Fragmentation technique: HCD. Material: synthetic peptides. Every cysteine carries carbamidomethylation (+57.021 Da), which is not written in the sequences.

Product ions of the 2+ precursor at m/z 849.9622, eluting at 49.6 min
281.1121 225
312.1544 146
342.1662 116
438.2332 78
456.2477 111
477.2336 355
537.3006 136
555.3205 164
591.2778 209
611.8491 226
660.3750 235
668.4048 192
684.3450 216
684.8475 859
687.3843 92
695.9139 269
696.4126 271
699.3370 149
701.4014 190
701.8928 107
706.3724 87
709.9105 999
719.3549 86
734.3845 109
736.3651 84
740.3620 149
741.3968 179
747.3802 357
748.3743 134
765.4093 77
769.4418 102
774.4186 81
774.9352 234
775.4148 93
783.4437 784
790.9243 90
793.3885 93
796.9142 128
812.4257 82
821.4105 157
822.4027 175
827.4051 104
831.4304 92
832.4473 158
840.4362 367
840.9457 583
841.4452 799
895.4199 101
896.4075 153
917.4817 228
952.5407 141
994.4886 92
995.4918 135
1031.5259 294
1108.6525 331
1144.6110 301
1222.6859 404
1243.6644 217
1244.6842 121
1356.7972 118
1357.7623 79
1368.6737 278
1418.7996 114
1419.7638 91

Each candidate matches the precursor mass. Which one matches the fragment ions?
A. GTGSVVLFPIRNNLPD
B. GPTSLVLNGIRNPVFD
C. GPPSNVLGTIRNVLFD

Candidate B. Matched b and y ion counts: 2 for A, 19 for B and 4 for C.

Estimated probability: 0.99
Peak labels: 281.1121 (y2+); 477.2336 (y4+); 591.2778 (y5+); 747.3802 (y6+); 917.4817 (y8+); 1031.5259 (y9+); 1144.6110 (y10+); 1243.6644 (y11+); 456.2477 (b5+); 555.3205 (b6+); 668.4048 (b7+); 952.5407 (b10+); 1108.6525 (b11+); 1222.6859 (b12+); 611.8491 (b12++); 660.3750 (b13++); 1418.7996 (b14+); 709.9105 (b14++); 783.4437 (b15++); 438.2332 (b5-H2O+); 537.3006 (b6-H2O+); 765.4093 (b8-NH3+); 701.4014 (b14-NH3++); 774.9352 (b15-NH3++); 840.9457 (p-H2O++); 841.4452 (p-NH3++)